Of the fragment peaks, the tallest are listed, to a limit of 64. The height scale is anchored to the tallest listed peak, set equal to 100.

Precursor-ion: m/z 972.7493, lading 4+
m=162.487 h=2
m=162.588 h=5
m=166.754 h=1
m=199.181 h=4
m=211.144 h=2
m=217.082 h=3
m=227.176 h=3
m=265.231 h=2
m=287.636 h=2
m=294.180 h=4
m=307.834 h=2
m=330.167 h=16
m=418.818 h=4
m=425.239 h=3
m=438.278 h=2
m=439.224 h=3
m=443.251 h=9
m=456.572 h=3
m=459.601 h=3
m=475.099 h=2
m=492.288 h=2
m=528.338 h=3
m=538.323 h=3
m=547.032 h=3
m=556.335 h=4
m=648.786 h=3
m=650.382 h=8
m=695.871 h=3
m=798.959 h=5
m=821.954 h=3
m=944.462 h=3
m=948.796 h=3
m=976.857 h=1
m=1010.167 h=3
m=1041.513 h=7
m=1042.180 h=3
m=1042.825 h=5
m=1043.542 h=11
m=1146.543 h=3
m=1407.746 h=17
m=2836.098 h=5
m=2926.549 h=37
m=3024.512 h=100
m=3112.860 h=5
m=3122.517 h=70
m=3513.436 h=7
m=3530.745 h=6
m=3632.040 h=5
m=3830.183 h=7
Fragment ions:
a2: 199.181
internal LP: 211.144
internal SE: 217.082
b2: 227.176
y2: 294.180
internal LSE: 330.167
b4-H2O: 425.239
b4: 443.251
y4: 492.288
a5: 528.338
b5-H2O: 538.323
b5: 556.335
y14^2: 798.959
y28^3: 1041.513
y18^2: 1043.542
b21^2: 1146.543
y28: 3122.517
Match: LLSELPLPPVLPGGDHS[Phospho]PPQS[Phospho]PARESPLLLQPTFK, 0.55; alternatively something unlisted, 0.45
Observed mass: 3886.968 Da

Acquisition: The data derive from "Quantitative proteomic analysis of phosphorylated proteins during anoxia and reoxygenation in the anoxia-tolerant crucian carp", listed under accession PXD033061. Sample organism: Carassius carassius. Conditions of this sample: material: brain; extract: phosphopeptides (TiO2 enrichment). Digested with trypsin. Measured on Q Exactive.